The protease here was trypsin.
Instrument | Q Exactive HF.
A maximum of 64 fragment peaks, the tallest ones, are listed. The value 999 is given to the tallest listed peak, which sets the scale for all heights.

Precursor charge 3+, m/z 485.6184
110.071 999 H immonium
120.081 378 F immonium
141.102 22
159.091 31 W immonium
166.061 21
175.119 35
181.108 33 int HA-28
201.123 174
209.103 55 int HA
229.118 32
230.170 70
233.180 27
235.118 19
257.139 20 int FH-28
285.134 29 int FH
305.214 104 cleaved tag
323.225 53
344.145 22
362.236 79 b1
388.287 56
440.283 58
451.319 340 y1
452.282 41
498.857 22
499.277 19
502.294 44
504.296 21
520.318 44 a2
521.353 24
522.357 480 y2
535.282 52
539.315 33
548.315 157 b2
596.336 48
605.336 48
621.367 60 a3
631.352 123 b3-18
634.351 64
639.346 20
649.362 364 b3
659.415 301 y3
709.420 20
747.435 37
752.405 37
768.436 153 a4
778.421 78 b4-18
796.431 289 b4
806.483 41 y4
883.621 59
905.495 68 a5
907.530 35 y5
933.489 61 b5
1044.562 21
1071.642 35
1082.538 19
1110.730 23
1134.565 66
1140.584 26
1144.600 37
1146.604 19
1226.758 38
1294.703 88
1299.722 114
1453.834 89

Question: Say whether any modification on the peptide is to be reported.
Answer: Yes. Modification list: a TMTpro tag on the N-terminus and a TMTpro tag on K7.

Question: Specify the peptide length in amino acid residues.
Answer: A total of 7 residues.

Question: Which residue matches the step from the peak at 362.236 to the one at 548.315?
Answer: Observed 186.079, residue mass 186.079, matched to tryptophan (W).

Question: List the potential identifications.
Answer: (+304.21)-GWTFHAK(+304.21) (confident)

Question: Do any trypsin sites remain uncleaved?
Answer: None present.